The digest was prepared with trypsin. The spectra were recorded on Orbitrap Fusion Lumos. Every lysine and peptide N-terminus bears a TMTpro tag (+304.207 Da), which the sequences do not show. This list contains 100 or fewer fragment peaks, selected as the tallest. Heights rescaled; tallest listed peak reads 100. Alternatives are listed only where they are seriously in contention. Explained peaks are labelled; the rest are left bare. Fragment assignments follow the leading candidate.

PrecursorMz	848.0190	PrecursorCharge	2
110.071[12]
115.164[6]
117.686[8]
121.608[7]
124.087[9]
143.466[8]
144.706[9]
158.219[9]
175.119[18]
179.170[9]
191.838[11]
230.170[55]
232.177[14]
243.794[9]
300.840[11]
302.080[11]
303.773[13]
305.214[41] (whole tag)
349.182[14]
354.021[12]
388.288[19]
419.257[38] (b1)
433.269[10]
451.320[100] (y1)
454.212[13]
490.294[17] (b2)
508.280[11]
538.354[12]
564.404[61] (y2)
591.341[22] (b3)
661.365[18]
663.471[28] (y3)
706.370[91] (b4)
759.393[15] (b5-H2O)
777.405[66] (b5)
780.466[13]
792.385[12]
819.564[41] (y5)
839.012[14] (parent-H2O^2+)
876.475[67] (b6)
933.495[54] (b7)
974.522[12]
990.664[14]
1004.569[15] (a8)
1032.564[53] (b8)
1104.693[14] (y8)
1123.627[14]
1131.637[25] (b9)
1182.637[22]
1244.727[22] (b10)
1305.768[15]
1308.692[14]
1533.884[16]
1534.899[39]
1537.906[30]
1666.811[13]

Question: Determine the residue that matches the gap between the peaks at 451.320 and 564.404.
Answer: The difference is 113.084, which corresponds to leucine or isoleucine (L/I), residue mass 113.084.

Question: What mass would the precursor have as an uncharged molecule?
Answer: 1694.023 Da, obtained as 2 × (m/z − 1.00728).

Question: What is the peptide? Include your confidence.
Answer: NATDAVGVVLK
Estimated probability: 99%